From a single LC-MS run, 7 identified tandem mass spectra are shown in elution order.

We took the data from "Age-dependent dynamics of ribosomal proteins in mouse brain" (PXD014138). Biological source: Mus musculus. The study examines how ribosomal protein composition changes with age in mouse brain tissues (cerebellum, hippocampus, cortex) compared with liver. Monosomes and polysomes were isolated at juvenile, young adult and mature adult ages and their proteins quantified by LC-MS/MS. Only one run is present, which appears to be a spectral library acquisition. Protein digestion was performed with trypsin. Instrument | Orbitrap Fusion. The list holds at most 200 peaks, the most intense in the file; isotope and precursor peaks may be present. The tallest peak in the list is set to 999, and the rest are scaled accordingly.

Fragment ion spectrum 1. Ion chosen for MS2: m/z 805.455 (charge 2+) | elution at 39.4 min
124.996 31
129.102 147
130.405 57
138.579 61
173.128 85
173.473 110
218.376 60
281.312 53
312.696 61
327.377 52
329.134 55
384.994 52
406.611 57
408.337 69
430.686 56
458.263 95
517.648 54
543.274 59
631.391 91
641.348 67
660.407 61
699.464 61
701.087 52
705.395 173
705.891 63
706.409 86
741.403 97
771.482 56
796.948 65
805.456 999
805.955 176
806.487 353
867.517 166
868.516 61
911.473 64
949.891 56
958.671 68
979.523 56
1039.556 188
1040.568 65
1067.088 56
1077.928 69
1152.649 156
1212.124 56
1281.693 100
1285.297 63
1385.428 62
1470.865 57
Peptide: SIKELGDHVTNLRK - 90%
Explained peaks:
mz,ion
129.10,y1-H2O
173.13,a2
458.26,b4
631.39,y5
641.35,y11^2
705.40,y12^2
705.89,y12^2+i
796.95,prec-NH3^2
805.46,prec^2
805.96,prec^2+i
867.52,y7
868.52,y7+i
979.52,b9
1039.56,y9
1040.57,y9+i
1152.65,y10
1281.69,y11

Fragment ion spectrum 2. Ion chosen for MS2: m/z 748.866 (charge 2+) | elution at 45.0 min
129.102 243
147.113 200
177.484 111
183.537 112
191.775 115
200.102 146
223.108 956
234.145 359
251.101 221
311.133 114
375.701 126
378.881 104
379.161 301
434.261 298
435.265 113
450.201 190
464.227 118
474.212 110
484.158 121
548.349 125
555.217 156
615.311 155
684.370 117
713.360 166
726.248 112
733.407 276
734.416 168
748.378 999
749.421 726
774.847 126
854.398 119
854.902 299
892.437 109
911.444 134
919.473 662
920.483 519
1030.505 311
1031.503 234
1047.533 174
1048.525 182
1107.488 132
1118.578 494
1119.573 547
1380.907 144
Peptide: SYQAQGEGEISLSK - 99%
Explained peaks:
mz,ion
129.10,y1-H2O
147.11,y1
200.10,QA internal
223.11,a2
234.15,y2
251.10,b2
379.16,b3
434.26,y4
435.27,y4+i
450.20,b4
615.31,y12-NH3^2
733.41,y7
734.42,y7+i
919.47,y9
920.48,y9+i
1030.51,y10-NH3
1031.50,y10-NH3+i
1047.53,y10
1118.58,y11
1119.57,y11+i

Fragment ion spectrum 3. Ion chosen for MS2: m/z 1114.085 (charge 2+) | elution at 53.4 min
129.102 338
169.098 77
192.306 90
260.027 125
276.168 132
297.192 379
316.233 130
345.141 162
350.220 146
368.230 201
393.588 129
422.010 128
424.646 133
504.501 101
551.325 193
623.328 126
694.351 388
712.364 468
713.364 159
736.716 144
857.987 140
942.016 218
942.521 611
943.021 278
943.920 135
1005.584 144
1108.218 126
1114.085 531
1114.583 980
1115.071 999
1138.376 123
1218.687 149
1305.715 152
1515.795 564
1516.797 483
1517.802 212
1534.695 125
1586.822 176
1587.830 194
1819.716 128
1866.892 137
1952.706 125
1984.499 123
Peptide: TQDPAKAPNSPDVLEIEFKK - 90%
Explained peaks:
mz,ion
129.10,y1-H2O
297.19,PAK internal
345.14,b3
368.23,PAKA internal
551.33,y4
694.35,b7-H2O
712.36,b7
713.36,b7+i
857.99,y15^2
942.02,y17^2
1005.58,y8
1114.09,prec^2
1114.58,prec^2+i
1515.80,y13
1516.80,y13+i
1517.80,y13+2i
1586.82,y14
1587.83,y14+i

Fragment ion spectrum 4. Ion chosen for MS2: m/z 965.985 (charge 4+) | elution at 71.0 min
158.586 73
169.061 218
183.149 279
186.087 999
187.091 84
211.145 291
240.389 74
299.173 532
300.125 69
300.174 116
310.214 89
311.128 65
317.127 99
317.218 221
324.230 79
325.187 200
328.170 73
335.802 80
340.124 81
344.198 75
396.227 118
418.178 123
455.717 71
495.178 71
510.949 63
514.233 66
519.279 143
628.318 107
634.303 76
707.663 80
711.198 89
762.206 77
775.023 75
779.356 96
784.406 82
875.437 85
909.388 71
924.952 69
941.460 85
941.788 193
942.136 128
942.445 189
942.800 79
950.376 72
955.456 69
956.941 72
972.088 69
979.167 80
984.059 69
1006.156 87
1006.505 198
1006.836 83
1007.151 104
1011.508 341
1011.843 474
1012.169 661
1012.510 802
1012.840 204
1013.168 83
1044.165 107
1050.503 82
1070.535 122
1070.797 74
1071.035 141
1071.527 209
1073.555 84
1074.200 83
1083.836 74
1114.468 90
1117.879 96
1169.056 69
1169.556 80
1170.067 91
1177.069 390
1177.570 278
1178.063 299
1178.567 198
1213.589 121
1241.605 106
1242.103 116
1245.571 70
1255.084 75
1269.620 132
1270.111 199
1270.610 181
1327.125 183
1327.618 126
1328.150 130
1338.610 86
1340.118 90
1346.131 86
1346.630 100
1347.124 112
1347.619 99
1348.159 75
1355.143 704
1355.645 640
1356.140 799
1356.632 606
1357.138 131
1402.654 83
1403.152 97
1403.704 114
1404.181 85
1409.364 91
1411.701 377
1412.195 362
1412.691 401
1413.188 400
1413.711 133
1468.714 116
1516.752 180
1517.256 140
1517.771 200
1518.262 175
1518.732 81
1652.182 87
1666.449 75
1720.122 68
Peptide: GQILTMANPIIGNGGAPDTTARDELGLNKYMESDGIK - 90%
Explained peaks:
mz,ion
169.06,b2-NH3
183.15,PI-CO internal
186.09,b2
187.09,b2+i
211.15,PI internal
299.17,b3
300.17,b3+i
317.13,MAN internal
317.22,y3
324.23,PII internal
325.19,NPI internal
396.23,ANPI internal
418.18,TMAN internal
519.28,y5
779.36,y7
941.46,y27^3
941.79,y27^3+i
979.17,y28^3
1011.51,y29^3
1011.84,y29^3+i
1012.17,y29^3+2i
1012.51,y29^3+3i
1070.54,y9
1177.07,y21^2
1177.57,y21^2+i
1178.06,y21^2+2i
1178.57,y21^2+3i
1269.62,y24^2
1346.13,y26-H2O^2
1346.63,y26-H2O^2+i
1347.12,y26-H2O^2+2i
1347.62,y26-H2O^2+3i
1355.14,y26^2
1355.65,y26^2+i
1356.14,y26^2+2i
1356.63,y26^2+3i
1411.70,y27^2
1412.20,y27^2+i
1412.69,y27^2+2i
1413.19,y27^2+3i
1516.75,y29^2
1517.26,y29^2+i

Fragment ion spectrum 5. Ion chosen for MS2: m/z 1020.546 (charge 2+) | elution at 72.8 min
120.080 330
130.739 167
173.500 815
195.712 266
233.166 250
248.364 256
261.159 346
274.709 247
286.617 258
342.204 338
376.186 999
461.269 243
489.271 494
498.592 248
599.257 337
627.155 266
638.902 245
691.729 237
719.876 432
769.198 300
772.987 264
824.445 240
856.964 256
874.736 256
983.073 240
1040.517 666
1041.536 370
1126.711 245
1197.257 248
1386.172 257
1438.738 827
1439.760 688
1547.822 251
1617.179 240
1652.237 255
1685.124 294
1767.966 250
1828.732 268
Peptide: FIDLLPTSLPHAVTC[Carbamidomethyl]DIK - 90%
Explained peaks:
mz,ion
120.08,F immonium
233.17,a2
261.16,b2
342.20,IDL internal
376.19,b3
489.27,b4
719.88,y13^2
1040.52,y9
1438.74,y13

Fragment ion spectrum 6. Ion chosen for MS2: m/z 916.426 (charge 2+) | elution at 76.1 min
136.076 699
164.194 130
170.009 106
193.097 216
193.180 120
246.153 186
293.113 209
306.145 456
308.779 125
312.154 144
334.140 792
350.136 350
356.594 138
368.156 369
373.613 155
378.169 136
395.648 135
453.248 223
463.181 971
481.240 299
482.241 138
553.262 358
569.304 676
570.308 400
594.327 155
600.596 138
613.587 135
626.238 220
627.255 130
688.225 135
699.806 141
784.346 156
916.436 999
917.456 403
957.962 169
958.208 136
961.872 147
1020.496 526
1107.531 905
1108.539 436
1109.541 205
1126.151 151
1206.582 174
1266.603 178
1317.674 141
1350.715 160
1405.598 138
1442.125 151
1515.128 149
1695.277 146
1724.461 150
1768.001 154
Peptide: [Acetyl]-AGYEYVSPEQLSGFDK - 90%
Explained peaks:
mz,ion
136.08,Y immonium
293.11,YE internal
306.15,a3
334.14,b3
350.14,GYE internal
463.18,b4
553.26,y5
626.24,b5
1020.50,y9
1107.53,y10
1108.54,y10+i
1109.54,y10+2i
1206.58,y11
1405.60,b13-H2O

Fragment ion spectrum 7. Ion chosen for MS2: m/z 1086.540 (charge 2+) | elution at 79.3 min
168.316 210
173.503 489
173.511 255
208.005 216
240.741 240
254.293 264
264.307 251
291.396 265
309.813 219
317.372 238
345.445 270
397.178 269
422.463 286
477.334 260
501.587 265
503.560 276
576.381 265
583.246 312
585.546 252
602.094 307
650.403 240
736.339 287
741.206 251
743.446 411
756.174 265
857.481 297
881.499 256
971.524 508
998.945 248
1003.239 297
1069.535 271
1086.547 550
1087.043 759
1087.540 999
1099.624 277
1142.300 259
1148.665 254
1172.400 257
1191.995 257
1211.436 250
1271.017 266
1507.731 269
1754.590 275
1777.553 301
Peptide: [Gln->pyro-Glu]-QDIGWFDDLKNNPGVLTTR - 90%
Explained peaks:
mz,ion
397.18,b4
583.25,b5
743.45,y7
857.48,y8
971.52,y9
1086.55,prec^2
1087.04,prec^2+i
1087.54,prec^2+2i
1099.62,y10